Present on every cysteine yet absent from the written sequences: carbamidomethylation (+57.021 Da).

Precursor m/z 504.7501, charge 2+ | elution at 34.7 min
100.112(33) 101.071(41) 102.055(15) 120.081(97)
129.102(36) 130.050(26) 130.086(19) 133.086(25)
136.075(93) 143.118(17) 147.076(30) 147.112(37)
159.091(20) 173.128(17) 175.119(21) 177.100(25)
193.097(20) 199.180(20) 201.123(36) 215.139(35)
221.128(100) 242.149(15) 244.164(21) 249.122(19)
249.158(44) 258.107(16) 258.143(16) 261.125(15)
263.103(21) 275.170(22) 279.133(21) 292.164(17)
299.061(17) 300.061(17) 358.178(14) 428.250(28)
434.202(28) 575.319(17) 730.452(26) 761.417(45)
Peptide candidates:
1. GFCDLLQR [50%]
Precursor neutral mass: 1007.486 Da
Annotated peaks:
Imm-F	120.081
Imm-Q	101.071
a2	177.100
y1	175.119

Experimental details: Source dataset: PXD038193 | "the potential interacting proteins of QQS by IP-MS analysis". organism=Arabidopsis thaliana. The sample: material: anthers; time: flower stage 12-15; genotype: QQS overexpression (35S:QQS-GFP); extract: anti-GFP immunoprecipitation. Digestion enzyme: trypsin. Recorded with HCD fragmentation (instrument: LTQ).